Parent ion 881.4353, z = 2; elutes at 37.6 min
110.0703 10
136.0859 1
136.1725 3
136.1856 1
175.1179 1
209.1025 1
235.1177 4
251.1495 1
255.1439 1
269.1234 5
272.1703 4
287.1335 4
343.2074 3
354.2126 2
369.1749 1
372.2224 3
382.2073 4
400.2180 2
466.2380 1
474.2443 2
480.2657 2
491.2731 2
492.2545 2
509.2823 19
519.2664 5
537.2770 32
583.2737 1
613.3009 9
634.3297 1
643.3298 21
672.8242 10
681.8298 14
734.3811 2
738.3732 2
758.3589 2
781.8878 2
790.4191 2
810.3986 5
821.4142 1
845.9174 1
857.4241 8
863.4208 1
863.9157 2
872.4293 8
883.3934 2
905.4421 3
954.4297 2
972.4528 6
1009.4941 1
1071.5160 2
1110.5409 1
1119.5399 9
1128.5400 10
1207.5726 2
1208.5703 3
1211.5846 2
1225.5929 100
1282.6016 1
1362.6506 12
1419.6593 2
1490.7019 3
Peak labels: 175.1179 [y1 +R], 272.1703 [y2 +P], 343.2074 [y3 +A], 480.2657 [y4 +H], 643.3298 [y5 +Y], 758.3589 [y6 +D], 857.4241 [y7 +V], 972.4528 [y8 +D], 1071.5160 [y9 +V], 1128.5400 [y10 +G], 1225.5929 [y11 +P], 613.3009 [y11++], 1362.6506 [y12 +H], 681.8298 [y12++], 738.3732 [y13++ +I], 781.8878 [y14++ +S], 810.3986 [y15++ +G], 845.9174 [y16++ +A], 287.1335 [b4], 400.2180 [b5 +I], 537.2770 [b6 +H], 634.3297 [b7 +P], 790.4191 [b9 +GV], 905.4421 [b10 +D], 1119.5399 [b12 +VD], 1282.6016 [b13 +Y], 1419.6593 [b14 +H], 1490.7019 [b15 +A], 255.1439 [y2-NH3], 1207.5726 [y11-H2O], 1208.5703 [y11-NH3], 672.8242 [y12-H2O++], 269.1234 [b4-H2O], 382.2073 [b5-H2O], 519.2664 [b6-H2O], 372.2224 [a5], 509.2823 [a6], 872.4293 [precursor-H2O++], 209.1025 [internal-HA], 235.1177 [internal-HP], 251.1495 [internal-IH], 369.1749 [internal-PGVD], 583.2737 [internal-PGVDVD], 110.0703 [immonium H]
Call: AAGSIHPGVDVDYHAPR
Posterior probability: 0.99
Elemental formula: C77H116N24O24 | Calculated mass: 1760.8594 Da | Precursor error: -1.9 ppm | Explained intensity: 92% | Bonds covered: 16 of 16 | Order taken from the database: none

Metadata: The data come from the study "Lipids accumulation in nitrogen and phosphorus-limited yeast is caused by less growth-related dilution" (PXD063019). Organisms in this study: Yarrowia lipolytica and Rhodotorula toruloides. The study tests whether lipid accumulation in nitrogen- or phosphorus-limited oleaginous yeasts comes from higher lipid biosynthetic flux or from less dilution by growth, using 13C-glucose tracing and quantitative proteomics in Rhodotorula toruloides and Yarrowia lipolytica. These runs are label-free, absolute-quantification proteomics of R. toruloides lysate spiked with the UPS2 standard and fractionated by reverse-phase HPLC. Conditions of this sample: strain: IFO0880; material: cells; method: label-free data-dependent acquisition, Orbitrap Fusion Lumos. Proteins were subjected to digestion with trypsin. Fragmented by HCD.